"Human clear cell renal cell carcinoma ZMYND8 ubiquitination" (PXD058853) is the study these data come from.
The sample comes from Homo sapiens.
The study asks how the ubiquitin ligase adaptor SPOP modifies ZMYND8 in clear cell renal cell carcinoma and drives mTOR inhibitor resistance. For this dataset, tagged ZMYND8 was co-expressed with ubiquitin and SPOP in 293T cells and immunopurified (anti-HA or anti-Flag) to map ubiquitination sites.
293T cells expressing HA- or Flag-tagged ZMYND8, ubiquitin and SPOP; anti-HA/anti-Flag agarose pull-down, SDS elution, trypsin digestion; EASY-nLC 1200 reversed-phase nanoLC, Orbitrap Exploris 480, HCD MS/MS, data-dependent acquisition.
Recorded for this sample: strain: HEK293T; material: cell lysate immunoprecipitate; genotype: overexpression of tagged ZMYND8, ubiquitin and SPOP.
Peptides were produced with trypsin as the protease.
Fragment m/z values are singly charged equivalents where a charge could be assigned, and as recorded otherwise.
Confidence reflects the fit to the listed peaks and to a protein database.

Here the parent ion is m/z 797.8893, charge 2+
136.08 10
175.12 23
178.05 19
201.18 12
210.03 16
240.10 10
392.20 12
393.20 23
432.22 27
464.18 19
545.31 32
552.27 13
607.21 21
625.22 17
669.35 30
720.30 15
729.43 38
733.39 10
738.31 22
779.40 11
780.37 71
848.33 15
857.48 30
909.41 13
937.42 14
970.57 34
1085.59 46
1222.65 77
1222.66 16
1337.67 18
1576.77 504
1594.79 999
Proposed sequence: EQDHDLQAILQER [probable]
Modified residues: none; Precursor mass error: -6.7 ppm; Share of listed intensity explained: 65%; Backbone bonds with an ion: 9 of 12; Source protein: ATP-dependent RNA helicase A (DHX9, Q08211); Location: 373-385; Species: Homo sapiens; Specificity: one end was not made by the enzyme; Order not shown by the fragments: E1-Q2, A8-I9, Q11-E12
Peak identities:
175.12,y1
432.22,y3
545.31,y4
729.43,y6
857.48,y7
970.57,y8
1085.59,y9
1222.65,y10
1337.67,y11
669.35,y11++
625.22,b5
738.31,b6
240.10,b2-H2O
607.21,b5-H2O
720.30,b6-H2O
1594.79,precursor